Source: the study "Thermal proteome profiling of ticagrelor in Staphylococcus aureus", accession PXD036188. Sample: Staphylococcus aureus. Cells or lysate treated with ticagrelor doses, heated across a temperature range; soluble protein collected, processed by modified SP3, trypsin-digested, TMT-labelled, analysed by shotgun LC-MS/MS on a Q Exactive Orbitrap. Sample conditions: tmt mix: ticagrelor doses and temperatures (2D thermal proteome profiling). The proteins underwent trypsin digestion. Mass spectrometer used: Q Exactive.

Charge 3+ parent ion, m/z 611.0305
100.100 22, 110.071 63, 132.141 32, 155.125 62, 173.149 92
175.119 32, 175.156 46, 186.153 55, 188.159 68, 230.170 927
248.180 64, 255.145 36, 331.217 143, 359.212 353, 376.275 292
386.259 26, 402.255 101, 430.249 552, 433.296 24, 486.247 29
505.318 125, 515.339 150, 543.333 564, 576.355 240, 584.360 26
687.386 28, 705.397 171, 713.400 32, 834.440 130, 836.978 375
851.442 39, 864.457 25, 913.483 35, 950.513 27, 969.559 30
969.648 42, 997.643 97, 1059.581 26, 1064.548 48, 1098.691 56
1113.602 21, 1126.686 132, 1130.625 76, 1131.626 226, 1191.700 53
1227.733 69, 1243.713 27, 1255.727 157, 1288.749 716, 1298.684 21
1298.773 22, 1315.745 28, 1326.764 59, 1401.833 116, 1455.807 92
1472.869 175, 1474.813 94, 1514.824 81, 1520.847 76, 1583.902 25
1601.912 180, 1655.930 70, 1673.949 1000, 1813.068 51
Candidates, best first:
#1 (tmt)-EALPK(tmt)EEAEK(tmt) | 99%
Molecular formula: C73[13C]12H142N15[15N]3O25
Calculated mass: 1830.0707 Da
Share of listed intensity explained: 64%
Taxon: Staphylococcus aureus
Neutral mass: 1830.070 Da
Residues the ladder does not order: none
Fragment annotation: cleaved tag at 230.170, y7 at 1288.749, b3 at 543.333, b2 at 430.249, b1 at 359.212, y1 at 376.275, y3 at 576.355, y9 at 1472.869, y4 at 705.397, b7 at 1255.727, a3 at 515.339, a1 at 331.217, b6 at 1126.686, y5 at 834.440, y2 at 505.318, y8 at 1401.833, a2 at 402.255, b5 at 997.643, b9 at 1455.807, a7 at 1227.733, b8 at 1326.764, a6 at 1098.691, y6 at 1191.700, a5 at 969.648, int PK(tmt)EEAE at 913.483, int PK(tmt)EE at 713.400, y4-H2O at 687.386, int PK(tmt)E at 584.360, a8 at 1298.773